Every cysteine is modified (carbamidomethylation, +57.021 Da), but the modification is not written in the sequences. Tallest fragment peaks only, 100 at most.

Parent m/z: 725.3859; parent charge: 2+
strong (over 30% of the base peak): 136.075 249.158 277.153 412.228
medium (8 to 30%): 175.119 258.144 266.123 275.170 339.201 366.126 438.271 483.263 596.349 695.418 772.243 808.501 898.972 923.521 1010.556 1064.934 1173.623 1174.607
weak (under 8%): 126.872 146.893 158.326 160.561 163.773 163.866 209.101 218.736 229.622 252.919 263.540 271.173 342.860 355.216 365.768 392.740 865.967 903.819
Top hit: YLYSDIVLAHQK
Match probability: 0.99
Alternatives: -
Modified residues: none
Formula: C68H104N16O19
Bonds covered: 9 of 11
Protein's organism: Flavobacterium johnsoniae
Marked peaks:
| m/z | ion |
|---|---|
| 275.17 | y2 |
| 412.23 | y3 |
| 483.26 | y4 |
| 596.35 | y5 |
| 695.42 | y6 |
| 808.50 | y7 |
| 923.52 | y8 |
| 1010.56 | y9 |
| 1173.62 | y10 |
| 277.15 | b2 |
| 258.14 | y2-17 |
| 249.16 | a2 |
| 209.10 | int(AH) |
| 266.12 | int(HQ) |
| 366.13 | int(YSD) |
| 136.08 | immonium Y |

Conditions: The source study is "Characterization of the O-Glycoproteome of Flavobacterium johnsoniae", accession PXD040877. Biological source: Flavobacterium johnsoniae UW101. Conditions of this sample: strain: UW101; material: soluble fraction; extract: SDS-PAGE gel bands, trypsin digest. The protease here was trypsin. Instrument for these spectra: Orbitrap Fusion Lumos.